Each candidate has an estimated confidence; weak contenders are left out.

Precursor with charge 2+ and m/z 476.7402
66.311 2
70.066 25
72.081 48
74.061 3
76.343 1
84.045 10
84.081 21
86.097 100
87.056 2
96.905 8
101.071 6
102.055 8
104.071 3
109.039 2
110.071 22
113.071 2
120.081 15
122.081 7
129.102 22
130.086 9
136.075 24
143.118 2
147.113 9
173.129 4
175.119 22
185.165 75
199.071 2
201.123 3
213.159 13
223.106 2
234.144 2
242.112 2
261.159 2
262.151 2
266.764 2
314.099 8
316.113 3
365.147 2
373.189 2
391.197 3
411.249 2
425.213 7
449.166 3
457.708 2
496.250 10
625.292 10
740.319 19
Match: LVDEAYSR
Confidence: 99%
Next best: none close
Formula: C41H65N11O15
Calculated mass: 951.4662 Da
Matched intensity: 64%
Residues whose order the peaks leave open: L1-V2
Labelled peaks: y1 (175.119) | y2 (262.151) | y3 (425.213) | y4 (496.250) | y5 (625.292) | y6 (740.319) | b2 (213.159) | a2 (185.165) | int DEA (316.113) | imm(V) (72.081) | imm(E-H2O) (84.045) | imm(L/I) (86.097) | imm(E) (102.055) | imm(Y) (136.075)

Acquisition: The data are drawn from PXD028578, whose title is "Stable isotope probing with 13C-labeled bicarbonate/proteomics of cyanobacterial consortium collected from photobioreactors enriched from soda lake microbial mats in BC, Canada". The sample: organism: cyanobacterial consortium (Candidatus Phormidium alkaliphilum with heterotrophic bacteria); material: cell pellet; treatment: 13C-bicarbonate (2% 13C); setting: stirred photobioreactor, 16:8 h light:dark. Peptides were generated by digestion with trypsin. Acquired on Q Exactive with HCD.